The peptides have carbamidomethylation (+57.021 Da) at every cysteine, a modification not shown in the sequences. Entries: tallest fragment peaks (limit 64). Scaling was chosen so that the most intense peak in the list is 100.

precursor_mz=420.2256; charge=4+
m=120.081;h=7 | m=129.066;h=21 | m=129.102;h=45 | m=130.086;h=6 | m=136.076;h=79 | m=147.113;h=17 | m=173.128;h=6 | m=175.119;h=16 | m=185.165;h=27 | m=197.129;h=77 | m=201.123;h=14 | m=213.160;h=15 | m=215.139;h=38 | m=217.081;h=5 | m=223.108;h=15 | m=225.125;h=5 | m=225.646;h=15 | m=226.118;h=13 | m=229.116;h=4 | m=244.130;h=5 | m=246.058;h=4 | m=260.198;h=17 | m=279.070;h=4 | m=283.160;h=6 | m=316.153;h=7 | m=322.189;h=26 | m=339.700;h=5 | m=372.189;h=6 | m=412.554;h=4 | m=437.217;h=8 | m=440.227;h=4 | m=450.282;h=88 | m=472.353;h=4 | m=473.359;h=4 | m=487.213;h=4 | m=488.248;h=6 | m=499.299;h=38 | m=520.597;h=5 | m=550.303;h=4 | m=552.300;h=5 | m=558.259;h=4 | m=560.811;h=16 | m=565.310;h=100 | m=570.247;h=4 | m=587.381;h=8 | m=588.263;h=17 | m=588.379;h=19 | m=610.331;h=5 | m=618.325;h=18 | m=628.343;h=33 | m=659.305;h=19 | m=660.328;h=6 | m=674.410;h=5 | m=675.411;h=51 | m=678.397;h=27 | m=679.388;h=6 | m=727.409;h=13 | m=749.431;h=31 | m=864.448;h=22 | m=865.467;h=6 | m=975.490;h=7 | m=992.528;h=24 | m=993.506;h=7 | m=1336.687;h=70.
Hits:
* EIVTDKQDALDFRK (prob. 99%)
Modified residues: none
Chemical formula: C73H120N20O25
Theoretical neutral mass: 1676.8733 Da
Error: -0.0 ppm
Cleavages seen: 10 of 13
Residues the ladder does not order: E1-V3, F12-R13
Peak assignments: y4 at 565.310, y3 at 450.282, y11 at 1336.687, y1-H2O at 129.102, a2 at 215.139, y6 at 749.431, y5 at 678.397, int IV-CO at 185.165, y8 at 992.528, y7 at 864.448, y10^2 at 618.325, y1 at 147.113, y9^2 at 560.811, y3^2 at 225.646, int IV at 213.160, int VT at 201.123, int VTD at 316.153, y8-NH3 at 975.490, imm F at 120.081, y8-NH3^2 at 488.248, y1-NH3 at 130.086, y11-NH3^2 at 660.328, y4^2 at 283.160, int DKQ at 372.189, int VT-CO at 173.128, y5^2 at 339.700, y9-NH3^2 at 552.300, int DK at 244.130, b2-H2O at 225.125, int TD at 217.081, int DKQD at 487.213, y10^3 at 412.554

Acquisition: Species listed for the study: Spodoptera frugiperda and Trichoplusia ni. Sample details: strain: High Five; material: cells; extract: tryptic peptides, high pH reversed-phase prefractionated; method: MaxQuant Andromeda peak list, HCD FTMS. The peptides come from proteins digested with trypsin. Processing: isotope clusters collapsed and converted to charge 1; other peaks left as measured.